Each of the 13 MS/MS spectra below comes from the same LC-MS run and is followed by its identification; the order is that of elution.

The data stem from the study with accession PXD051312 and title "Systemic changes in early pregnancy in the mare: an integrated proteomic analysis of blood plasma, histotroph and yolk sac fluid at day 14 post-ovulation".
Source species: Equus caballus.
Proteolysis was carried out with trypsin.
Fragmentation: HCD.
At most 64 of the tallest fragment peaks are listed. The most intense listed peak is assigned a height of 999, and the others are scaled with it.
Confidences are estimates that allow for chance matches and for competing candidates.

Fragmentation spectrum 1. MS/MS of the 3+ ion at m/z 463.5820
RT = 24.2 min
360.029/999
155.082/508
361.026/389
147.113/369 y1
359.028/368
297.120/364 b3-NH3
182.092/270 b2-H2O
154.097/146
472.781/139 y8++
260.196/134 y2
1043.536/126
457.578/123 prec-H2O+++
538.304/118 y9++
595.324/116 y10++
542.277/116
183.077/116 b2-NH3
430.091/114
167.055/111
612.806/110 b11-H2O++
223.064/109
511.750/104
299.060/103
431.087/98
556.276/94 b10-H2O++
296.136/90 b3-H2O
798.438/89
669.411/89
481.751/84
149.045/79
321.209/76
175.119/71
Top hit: QANMEERKAALK [90%]
Chemical formula: C57H101N19O19S; Bond coverage: 5 of 11; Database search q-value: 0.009; Order not shown by the fragments: Q1-A2, E5-A10

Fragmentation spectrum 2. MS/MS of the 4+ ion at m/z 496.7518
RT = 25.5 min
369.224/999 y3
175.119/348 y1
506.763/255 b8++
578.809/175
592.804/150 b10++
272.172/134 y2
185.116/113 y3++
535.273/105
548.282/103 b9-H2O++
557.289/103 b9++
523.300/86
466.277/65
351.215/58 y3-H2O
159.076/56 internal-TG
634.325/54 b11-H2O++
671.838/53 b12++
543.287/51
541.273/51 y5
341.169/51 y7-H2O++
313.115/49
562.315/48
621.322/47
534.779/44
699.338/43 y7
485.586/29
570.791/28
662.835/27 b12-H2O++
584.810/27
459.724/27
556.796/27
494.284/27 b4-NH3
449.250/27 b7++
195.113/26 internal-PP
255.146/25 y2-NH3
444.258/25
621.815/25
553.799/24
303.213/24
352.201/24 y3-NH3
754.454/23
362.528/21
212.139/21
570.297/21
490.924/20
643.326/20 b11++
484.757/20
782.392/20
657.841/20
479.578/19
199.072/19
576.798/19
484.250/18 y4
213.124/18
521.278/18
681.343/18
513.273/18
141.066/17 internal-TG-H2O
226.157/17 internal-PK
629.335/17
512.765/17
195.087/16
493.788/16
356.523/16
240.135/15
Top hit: TRRPKEEDTATGTGDPPR [99%]
Chemical formula: C80H134N28O31; Bond coverage: 11 of 17; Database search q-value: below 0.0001; Order not shown by the fragments: T1-E7

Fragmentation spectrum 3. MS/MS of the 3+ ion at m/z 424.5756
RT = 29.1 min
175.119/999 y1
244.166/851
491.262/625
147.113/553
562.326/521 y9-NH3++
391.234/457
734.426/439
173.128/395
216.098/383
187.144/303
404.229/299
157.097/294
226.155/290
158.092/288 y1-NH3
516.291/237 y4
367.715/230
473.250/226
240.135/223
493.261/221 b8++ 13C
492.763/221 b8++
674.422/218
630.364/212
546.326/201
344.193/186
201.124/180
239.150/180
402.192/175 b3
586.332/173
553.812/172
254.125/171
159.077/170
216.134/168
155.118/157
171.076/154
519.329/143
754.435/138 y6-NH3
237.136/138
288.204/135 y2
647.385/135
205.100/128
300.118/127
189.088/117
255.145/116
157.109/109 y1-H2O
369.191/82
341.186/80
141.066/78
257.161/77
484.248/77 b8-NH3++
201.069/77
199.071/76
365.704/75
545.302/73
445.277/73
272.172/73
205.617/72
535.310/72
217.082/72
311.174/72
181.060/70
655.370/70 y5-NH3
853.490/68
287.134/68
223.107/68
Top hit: MNRVVRNNLR [90%]
Chemical formula: C51H94N22O14S; Bond coverage: 4 of 9; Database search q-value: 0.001; Order not shown by the fragments: M1-R3, V4-R6
Likely interfering peptide: LSQKFPK [z=2] - 147.113: y1, 201.124: b2, 244.166: y2, 391.234: y3, 519.329: y4, 647.385: y5, 734.426: y6

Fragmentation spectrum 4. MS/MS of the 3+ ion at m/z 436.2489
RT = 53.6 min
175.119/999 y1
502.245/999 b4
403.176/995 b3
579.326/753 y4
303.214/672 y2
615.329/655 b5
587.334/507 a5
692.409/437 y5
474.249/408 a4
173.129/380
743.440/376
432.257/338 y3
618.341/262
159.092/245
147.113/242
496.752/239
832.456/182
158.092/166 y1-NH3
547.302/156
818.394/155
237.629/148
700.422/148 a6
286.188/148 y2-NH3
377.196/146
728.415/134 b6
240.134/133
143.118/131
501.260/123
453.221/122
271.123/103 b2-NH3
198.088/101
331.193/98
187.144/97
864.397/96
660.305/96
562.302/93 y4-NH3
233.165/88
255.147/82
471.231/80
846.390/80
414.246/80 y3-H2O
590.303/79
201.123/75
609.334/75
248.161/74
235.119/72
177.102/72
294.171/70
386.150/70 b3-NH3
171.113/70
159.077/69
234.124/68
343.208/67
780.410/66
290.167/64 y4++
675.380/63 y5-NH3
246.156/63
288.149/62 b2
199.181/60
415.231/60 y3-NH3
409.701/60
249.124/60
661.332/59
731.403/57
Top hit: MRDVILFEKR [99%]
Chemical formula: C58H99N17O15S; Bond coverage: 8 of 9; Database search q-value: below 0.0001; Order not shown by the fragments: M1-R2

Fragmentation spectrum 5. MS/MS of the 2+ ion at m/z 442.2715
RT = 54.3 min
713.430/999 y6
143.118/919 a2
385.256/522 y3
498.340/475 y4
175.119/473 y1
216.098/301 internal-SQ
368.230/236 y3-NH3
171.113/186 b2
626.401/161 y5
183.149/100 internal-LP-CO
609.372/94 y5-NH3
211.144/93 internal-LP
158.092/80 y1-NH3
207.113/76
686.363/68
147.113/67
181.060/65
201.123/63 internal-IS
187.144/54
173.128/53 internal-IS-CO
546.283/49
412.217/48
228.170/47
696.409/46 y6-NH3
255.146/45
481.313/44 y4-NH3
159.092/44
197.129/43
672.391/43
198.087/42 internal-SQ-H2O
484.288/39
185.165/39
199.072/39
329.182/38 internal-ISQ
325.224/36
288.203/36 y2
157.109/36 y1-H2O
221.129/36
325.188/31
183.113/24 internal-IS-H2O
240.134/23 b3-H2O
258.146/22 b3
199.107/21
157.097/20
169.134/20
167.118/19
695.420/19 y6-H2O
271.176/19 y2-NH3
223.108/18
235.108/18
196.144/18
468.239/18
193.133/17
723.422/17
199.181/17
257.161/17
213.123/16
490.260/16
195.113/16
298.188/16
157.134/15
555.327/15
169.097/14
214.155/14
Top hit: GISQLPLR [99%]
Chemical formula: C39H70N12O11; Bond coverage: 6 of 7; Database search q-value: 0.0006; Order not shown by the fragments: G1-I2

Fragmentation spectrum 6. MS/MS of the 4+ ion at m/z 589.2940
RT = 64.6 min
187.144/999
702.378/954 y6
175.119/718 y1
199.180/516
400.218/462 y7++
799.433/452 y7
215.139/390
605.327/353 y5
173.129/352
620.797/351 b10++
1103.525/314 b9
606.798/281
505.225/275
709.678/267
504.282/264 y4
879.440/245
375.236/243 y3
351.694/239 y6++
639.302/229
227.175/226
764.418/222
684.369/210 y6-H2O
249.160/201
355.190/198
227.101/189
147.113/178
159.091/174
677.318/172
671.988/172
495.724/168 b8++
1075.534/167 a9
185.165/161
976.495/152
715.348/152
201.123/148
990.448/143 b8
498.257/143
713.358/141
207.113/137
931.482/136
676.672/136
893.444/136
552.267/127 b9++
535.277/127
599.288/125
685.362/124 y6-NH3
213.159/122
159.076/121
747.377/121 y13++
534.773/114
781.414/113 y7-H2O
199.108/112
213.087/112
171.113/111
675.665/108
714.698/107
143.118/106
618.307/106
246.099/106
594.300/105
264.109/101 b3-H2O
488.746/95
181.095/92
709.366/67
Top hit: GSHEFFREIHVSEPPTETVR [99%]
Chemical formula: C104H156N30O33; Bond coverage: 10 of 19; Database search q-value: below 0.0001; Order not shown by the fragments: G1-R7, V11-E13, T18-V19

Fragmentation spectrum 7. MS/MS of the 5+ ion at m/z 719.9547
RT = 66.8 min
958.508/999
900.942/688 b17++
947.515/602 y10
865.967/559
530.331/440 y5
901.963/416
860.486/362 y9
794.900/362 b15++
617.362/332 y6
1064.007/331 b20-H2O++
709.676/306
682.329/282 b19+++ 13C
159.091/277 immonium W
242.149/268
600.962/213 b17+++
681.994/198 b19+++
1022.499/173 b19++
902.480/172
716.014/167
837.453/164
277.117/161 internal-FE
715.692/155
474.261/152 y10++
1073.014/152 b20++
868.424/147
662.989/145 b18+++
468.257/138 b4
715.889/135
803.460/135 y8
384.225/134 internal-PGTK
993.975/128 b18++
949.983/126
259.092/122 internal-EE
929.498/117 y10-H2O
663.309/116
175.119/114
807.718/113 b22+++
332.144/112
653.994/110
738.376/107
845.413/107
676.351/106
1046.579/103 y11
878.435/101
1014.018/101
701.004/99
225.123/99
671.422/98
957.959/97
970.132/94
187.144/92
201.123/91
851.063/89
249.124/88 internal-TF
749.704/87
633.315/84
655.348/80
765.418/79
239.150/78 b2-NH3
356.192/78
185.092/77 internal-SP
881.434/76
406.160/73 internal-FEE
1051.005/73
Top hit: VRPDSSGHGNTRPINPDWGTFEEVSGSVSPGTKK [90%]
Chemical formula: C154H239N47O53; Bond coverage: 13 of 33; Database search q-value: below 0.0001; Order not shown by the fragments: V1-D4, S5-N15, P16-D17, F21-E22, S27-V28, P30-K34

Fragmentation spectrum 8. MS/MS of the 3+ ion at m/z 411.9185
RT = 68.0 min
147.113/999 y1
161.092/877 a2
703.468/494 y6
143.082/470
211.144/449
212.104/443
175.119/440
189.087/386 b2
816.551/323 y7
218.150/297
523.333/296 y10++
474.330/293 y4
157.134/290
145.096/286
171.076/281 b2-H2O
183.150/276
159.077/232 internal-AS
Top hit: STASALTKLLTK [90%]
Chemical formula: C54H100N14O18; Bond coverage: 5 of 11; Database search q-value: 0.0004; Order not shown by the fragments: S1-T2, A3-A5, T7-K8, L9-T11

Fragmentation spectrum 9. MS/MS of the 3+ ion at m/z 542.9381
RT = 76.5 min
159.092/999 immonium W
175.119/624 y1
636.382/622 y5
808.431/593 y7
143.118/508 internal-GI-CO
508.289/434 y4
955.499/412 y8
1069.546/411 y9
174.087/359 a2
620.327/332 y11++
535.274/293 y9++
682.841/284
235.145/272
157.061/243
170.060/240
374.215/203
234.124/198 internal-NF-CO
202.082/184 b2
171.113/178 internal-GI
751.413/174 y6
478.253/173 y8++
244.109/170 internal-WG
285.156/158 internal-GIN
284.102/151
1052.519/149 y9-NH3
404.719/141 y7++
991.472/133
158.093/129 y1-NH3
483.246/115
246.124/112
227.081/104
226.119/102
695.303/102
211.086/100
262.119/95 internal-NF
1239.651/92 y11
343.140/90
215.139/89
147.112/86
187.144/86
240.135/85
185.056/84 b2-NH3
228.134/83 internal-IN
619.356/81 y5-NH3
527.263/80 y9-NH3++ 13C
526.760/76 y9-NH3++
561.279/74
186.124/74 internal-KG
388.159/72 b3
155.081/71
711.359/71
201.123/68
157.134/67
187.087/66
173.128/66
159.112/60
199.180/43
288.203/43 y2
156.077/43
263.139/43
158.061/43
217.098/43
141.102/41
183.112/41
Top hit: NSWGINFGDKGYIR [99%]
Chemical formula: C74H107N21O21; Bond coverage: 10 of 13; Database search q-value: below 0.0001; Order not shown by the fragments: N1-S2, G4-I5, G11-Y12

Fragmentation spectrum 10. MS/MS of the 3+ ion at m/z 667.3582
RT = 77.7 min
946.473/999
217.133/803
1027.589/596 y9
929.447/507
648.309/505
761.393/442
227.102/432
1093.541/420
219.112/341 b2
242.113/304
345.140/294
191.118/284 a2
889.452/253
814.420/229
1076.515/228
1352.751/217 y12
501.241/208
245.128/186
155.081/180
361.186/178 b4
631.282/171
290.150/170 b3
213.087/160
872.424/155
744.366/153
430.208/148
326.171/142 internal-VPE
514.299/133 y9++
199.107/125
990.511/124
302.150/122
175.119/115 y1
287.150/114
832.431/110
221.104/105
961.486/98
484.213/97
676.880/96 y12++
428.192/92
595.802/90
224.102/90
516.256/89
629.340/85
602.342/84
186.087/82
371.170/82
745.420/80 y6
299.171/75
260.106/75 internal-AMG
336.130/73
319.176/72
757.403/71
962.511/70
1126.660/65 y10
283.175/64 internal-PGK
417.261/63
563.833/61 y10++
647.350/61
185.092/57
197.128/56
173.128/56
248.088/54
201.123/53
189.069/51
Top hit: FAAAMGVPEVPGKQLVTER [90%]
Chemical formula: C89H146N24O26S; Bond coverage: 8 of 18; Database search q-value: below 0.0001; Order not shown by the fragments: F1-A2, M5-V7, P8-E9, P11-K13, Q14-E18

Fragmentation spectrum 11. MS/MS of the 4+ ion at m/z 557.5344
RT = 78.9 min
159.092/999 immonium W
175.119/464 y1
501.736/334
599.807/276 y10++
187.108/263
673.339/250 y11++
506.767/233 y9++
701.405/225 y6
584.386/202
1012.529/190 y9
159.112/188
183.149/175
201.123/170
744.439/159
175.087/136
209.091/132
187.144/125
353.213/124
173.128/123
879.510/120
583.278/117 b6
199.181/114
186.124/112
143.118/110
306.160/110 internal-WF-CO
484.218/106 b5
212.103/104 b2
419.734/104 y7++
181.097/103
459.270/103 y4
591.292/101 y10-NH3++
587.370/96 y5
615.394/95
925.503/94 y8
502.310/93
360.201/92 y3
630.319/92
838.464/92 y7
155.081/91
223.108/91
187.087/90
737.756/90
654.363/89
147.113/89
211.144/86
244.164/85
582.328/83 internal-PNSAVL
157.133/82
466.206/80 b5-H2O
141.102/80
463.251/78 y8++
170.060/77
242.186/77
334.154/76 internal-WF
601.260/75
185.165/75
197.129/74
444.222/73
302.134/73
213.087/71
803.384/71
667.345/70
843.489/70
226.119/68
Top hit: NPNSAVLWFWSSHNKVNAR [99%]
Chemical formula: C101H147N31O27; Bond coverage: 13 of 18; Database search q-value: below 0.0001; Order not shown by the fragments: N1-P2, N3-A5, L7-W8, N17-A18

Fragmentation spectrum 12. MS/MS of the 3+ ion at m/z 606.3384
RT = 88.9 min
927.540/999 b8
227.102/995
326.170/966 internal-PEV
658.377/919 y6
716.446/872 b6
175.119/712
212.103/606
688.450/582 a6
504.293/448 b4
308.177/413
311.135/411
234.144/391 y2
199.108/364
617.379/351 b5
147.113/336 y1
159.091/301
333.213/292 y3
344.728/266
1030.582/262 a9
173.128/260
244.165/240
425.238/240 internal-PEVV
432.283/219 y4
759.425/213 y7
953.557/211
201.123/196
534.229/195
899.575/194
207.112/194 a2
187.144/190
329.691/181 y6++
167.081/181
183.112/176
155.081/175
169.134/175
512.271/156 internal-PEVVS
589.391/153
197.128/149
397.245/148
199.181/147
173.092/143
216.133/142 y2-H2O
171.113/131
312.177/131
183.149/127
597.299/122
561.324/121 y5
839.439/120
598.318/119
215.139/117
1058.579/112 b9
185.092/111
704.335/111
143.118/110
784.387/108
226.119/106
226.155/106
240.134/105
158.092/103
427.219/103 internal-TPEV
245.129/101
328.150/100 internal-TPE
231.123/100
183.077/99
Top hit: FSIRLVPNMTPEVVSK [99%]
Chemical formula: C82H137N21O23S; Bond coverage: 11 of 15; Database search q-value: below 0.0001; Order not shown by the fragments: F1-R4, P7-N8

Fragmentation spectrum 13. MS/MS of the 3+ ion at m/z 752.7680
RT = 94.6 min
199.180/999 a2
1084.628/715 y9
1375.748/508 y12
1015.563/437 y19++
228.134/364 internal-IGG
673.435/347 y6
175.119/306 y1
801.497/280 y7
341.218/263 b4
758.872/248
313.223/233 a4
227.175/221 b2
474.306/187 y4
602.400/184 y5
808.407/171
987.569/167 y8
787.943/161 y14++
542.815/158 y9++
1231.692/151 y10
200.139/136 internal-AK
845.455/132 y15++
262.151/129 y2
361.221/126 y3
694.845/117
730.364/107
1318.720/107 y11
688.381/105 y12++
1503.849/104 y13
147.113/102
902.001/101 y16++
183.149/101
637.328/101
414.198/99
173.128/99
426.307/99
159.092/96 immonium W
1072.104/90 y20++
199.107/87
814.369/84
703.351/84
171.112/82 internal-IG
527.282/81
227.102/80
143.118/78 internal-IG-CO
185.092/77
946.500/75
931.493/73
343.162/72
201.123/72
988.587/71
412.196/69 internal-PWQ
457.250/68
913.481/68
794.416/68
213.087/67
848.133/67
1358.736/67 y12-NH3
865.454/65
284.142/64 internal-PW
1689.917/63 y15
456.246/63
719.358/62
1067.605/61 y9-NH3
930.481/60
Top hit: IIGGLLDAKGSFPWQAKLVSR [99%]
Chemical formula: C105H170N28O27; Bond coverage: 19 of 20; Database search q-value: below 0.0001; Order not shown by the fragments: none